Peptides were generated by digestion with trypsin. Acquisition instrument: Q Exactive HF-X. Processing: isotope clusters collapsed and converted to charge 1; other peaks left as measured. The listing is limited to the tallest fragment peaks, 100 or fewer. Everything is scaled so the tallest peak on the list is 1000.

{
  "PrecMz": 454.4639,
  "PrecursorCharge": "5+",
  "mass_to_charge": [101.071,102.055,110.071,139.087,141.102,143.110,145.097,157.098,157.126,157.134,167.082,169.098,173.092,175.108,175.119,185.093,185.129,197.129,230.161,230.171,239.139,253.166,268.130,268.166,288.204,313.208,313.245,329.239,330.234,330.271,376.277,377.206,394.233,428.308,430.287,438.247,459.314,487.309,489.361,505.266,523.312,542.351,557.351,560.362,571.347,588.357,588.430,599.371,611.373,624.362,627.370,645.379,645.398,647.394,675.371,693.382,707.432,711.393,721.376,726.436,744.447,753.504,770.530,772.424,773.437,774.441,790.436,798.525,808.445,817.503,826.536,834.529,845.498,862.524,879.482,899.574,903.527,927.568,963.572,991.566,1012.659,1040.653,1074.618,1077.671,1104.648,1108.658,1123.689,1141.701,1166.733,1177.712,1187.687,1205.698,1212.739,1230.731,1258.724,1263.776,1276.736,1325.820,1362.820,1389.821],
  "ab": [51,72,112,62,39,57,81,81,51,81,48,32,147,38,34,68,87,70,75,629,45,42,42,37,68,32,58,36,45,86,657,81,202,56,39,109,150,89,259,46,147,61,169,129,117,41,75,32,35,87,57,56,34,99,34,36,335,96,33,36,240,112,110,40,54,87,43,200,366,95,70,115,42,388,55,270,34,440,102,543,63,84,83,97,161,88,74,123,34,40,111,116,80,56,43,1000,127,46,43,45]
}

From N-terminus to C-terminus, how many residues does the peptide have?
Length: 14 residues.

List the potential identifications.
(+229.16)-M(+15.99)QK(+229.16)EITALAPSTM(+15.99)K(+229.16)
P(correct): 0.99
Other possibilities: none in contention

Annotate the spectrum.
376.277 -> y1+, 523.312 -> y2+, 624.362 -> y3+, 711.393 -> y4+, 808.445 -> y5+, 879.482 -> y6+, 377.206 -> b1+, 505.266 -> b2+, 862.524 -> b3+, 991.566 -> b4+, 1104.648 -> b5+, 1205.698 -> b6+, 1276.736 -> b7+, 1389.821 -> b8+, 459.314 -> y2-CH4SO+, 560.362 -> y3-CH4SO+, 647.394 -> y4-CH4SO+, 693.382 -> y4-H2O+, 744.447 -> y5-CH4SO+, 790.436 -> y5-H2O+, 798.525 -> b3-CH4SO+, 845.498 -> b3-NH3+, 927.568 -> b4-CH4SO+, 1040.653 -> b5-CH4SO+, 1141.701 -> b6-CH4SO+, 1187.687 -> b6-H2O+, 1212.739 -> b7-CH4SO+, 1258.724 -> b7-H2O+, 1325.820 -> b8-CH4SO+, 834.529 -> a3+, 963.572 -> a4+, 1177.712 -> a6+, 101.071 -> imm Q, 102.055 -> imm E, 230.171 -> intact tag

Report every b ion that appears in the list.
b1, b2, b3, b4, b5, b6, b7 and b8.